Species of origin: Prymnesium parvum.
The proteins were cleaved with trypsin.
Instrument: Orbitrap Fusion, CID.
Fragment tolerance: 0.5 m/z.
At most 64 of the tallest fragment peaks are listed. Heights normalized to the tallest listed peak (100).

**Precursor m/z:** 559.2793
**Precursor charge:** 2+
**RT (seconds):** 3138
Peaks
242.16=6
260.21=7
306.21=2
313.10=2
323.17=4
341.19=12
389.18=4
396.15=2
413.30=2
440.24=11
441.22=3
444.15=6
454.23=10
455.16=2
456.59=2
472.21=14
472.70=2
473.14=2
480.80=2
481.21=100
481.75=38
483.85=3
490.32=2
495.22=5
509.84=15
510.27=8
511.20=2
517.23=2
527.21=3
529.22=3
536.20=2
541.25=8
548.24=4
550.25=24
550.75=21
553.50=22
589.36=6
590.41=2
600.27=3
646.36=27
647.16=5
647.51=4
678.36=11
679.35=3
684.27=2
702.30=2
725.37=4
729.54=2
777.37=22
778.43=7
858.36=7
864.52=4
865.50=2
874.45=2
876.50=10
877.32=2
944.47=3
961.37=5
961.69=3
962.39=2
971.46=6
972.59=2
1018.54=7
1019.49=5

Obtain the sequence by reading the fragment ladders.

The 2+ precursor ion, m/z 559.2793, has neutral mass 1116.544 Da.

y series (read from the C-terminus; start 19.018, water plus a proton):
y2 260.21: +241.19 = possibly K/Q + L/I (order not shown)
y? 589.36: +329.15 = a gap, left open
y? 646.36: +57.00 = G
y? 777.37: +131.01 = M
y? 864.52: +87.15 = S
y? 1018.54: +154.02 = possibly G + P (order not shown)
From the last y ion to the whole peptide (MH+): 99.01 = V

Series: b; read from: N-terminus; start: a proton (1.007):
b? 341.19: +340.18 = a gap, left open
b? 472.21: +131.02 = M
b? 529.22: +57.01 = G
b? 600.27: +71.05 = A
b? 858.36: +258.09 = tentatively E + E
b? 971.46: +113.10 = L/I
Remaining mass between the last b ion and MH+ - H2O: 128.08 = K/Q

Reading, N- to C-terminus: V[gap 154.02]SMGA[gap 258.09]L(K/Q) (unresolved stretches are given as masses). L = Leu or Ile.

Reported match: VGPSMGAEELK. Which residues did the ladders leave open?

GP accounts for the 154.02 gap (calc. 154.074).
EE accounts for the 258.09 gap (calc. 258.085).
Total: 1116.549 Da calculated, 1116.544 Da from the precursor.

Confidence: 0.99
Fragment matches:
ion	m/z
y2-H2O	242.16
y2	260.21
a4	313.10
b4-H2O	323.17
b4	341.19
b5-H2O	454.23
b5	472.21
y9++	481.21
y10++	509.84
b6	529.22
precursor-H2O++	550.25
y5	589.36
y5 M+1	590.41
b7	600.27
y6	646.36
y6 M+1	647.16
y7	777.37
y7 M+1	778.43
b9	858.36
y8	864.52
y8 M+1	865.50
y9-NH3	944.47
b10	971.46
b10 M+1	972.59
y10	1018.54
y10 M+1	1019.49